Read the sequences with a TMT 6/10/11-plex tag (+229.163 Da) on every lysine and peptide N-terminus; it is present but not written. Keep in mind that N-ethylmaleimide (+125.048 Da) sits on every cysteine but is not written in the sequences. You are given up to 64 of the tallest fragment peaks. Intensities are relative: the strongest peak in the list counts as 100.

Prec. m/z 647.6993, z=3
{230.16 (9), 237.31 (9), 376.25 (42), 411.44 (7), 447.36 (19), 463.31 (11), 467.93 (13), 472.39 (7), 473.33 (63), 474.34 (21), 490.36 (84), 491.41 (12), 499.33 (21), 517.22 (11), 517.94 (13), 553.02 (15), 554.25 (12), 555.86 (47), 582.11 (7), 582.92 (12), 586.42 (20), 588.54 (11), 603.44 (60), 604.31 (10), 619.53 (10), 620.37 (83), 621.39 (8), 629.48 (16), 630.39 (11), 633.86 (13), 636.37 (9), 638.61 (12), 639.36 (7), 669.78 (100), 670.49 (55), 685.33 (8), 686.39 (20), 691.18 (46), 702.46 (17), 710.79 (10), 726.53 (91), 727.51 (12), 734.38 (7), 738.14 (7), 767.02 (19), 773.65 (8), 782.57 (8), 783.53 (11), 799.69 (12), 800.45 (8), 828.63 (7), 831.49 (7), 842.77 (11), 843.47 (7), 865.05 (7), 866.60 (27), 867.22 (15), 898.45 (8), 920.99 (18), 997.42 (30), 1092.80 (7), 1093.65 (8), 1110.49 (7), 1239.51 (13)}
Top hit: DCIPDVLEVINK (99%)
Formula: C81[13C]8H147N17[15N]2O26S; Theoretical neutral mass: 1940.0694 Da; Precursor error: +3.4 ppm; Bonds covered: 8 of 11; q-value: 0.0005; Source protein: Oncostatin-M-specific receptor subunit beta (Osmr, O70458); Protein positions: 797-808; Organism: Mus musculus; Measured neutral mass: 1940.076 Da; Stretches of unproven order: D1-I3, P4-D5
Ions assigned:
y1: 376.25
y2-H2O: 472.39
y2: 490.36
y2 isotope: 491.41
b6++: 499.33
b7++: 555.86
y3-NH3: 586.42
y3: 603.44
y3 isotope: 604.31
y9-H2O++: 619.53
b8++: 620.37
b9++: 669.78
b3: 686.39
y4: 702.46
b10++: 726.53
b11++ or b4: 783.53
y5: 831.49
b5: 898.45
b6: 997.42
b7: 1110.49
b8: 1239.51

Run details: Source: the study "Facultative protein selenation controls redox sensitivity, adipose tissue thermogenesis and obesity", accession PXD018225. Source organism: Mus musculus. Protease for the digest: trypsin. Spectra from LTQ Orbitrap Velos, fragmentation method CID. Fragment tolerance: 0.5 m/z.